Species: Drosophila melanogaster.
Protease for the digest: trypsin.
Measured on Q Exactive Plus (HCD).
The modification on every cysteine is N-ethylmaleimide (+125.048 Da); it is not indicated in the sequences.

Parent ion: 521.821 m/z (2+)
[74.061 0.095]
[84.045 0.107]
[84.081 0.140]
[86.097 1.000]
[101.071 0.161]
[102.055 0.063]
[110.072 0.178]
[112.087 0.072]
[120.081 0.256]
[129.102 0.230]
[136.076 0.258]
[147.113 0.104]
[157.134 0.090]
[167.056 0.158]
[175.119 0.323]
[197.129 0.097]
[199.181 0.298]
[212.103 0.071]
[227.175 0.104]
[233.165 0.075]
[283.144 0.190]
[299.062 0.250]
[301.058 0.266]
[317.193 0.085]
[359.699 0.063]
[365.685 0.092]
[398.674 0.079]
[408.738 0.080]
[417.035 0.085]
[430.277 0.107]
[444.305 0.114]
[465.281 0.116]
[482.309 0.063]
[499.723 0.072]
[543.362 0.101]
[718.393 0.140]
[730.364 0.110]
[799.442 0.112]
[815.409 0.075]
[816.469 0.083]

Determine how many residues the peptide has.
Residue count: 9.

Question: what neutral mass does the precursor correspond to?
The expression (m/z − 1.00728) × 2 evaluates to 1041.627 Da.

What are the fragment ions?
175.119 = y1 +R | 444.305 = y3 +LR | 816.469 = y7 | 408.738 = y7(2+) | 465.281 = y8(2+) +L | 227.175 = b2 +IL | 799.442 = y7-NH3 | 199.181 = a2 | 86.097 = imm(L/I) | 112.087 = imm(R-NH3)

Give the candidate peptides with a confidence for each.
ILSAVDLRR, probability 95%

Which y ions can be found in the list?
y1, y3, y7 and y8.

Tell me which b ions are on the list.
b2.

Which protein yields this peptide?
Metastasis-associated protein MTA3 (MTA1-like, A0A0B4KG70), residues 841 to 849.